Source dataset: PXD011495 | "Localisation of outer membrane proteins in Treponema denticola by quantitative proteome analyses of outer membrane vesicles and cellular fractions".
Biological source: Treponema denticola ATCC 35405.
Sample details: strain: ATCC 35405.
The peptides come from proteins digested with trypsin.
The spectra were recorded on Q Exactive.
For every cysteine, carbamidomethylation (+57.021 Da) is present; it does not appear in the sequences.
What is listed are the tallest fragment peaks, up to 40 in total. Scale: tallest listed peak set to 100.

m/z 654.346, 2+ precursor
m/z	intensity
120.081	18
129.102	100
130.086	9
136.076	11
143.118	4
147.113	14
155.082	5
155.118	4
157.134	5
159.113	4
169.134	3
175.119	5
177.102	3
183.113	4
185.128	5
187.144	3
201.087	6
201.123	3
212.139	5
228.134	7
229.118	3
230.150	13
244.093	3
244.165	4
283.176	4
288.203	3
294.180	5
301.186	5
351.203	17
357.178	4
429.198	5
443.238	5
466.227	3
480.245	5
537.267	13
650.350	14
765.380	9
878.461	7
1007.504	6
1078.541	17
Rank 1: TKAEIDLGEGFK - 99%
Modified residues: none | Elemental formula: C58H94N14O20 | Calculated monoisotopic mass: 1306.6769 Da | Bonds covered: 10 of 11 | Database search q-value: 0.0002 | Protein: OsmC family protein (TDE_1727, Q73LY5) | Order not shown by the fragments: T1-K2
Fragment assignments:
- y1, 147.113
- y2, 294.180
- y3, 351.203
- y4, 480.245
- y5, 537.267
- y6, 650.350
- y7, 765.380
- y8, 878.461
- y9, 1007.504
- y10, 1078.541
- b2, 230.150
- b3, 301.186
- y1-H2O, 129.102
- y1-NH3, 130.086
- b2-H2O, 212.139
- b3-H2O, 283.176
- internal AE, 201.087
- internal ID-CO, 201.123
- internal ID, 229.118
- internal GEG, 244.093
- internal LGEG, 357.178
- internal AEID, 429.198
- Imm-F, 120.081